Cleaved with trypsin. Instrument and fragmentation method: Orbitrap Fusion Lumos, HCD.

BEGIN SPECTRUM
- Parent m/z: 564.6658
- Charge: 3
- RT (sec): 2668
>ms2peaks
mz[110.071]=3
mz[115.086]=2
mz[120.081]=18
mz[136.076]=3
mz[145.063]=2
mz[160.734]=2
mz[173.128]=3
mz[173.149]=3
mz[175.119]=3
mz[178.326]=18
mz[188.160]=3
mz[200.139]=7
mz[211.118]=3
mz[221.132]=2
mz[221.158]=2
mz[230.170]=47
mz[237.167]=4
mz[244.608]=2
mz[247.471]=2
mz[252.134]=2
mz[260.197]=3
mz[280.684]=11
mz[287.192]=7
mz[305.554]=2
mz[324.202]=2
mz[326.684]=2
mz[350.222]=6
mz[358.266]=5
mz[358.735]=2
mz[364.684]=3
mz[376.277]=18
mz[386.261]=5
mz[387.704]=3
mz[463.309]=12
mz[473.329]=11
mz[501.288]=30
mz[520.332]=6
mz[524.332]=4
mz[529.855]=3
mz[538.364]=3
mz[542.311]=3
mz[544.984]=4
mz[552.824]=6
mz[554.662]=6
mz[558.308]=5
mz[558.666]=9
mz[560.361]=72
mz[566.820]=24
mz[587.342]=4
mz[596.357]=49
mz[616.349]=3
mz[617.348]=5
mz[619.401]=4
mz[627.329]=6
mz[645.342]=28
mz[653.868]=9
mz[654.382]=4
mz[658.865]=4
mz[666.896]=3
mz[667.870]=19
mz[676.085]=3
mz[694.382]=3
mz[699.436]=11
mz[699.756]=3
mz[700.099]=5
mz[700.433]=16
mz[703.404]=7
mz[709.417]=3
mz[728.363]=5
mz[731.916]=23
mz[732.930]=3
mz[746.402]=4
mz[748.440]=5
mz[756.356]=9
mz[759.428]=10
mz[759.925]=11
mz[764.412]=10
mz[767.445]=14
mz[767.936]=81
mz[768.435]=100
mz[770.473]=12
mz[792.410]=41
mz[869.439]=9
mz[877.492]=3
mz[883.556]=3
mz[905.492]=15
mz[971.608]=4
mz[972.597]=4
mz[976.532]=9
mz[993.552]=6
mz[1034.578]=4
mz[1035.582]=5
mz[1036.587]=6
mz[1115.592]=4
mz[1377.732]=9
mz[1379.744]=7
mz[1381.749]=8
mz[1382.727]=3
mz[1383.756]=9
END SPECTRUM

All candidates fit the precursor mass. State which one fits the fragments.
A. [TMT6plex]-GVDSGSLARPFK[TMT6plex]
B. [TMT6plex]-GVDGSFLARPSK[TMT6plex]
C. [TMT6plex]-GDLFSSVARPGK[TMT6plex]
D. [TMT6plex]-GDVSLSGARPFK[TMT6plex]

Option B: [TMT6plex]-GVDGSFLARPSK[TMT6plex].

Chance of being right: 99%
Peaks accounted for:
376.28	y1 +K[TMT6plex]
463.31	y2 +S
560.36	y3 +P
280.68	y3^2
358.74	y4^2 +R
524.33	y7^2 +FLA
596.36	y9^2 +GS
653.87	y10^2 +D
703.40	y11^2 +V
287.19	b1 +[TMT6plex]-G
386.26	b2 +V
501.29	b3 +D
558.31	b4 +G
645.34	b5 +S
792.41	b6 +F
905.49	b7 +L
976.53	b8 +A
566.82	b9^2 +R
658.87	b11^2 +PS
699.44	y4-17
350.22	y4-17^2
770.47	y5-17
883.56	y6-17
627.33	b5-18
358.27	a2
617.35	a5
764.41	a6
558.67	parent-18^3
120.08	F immonium
230.17	intact tag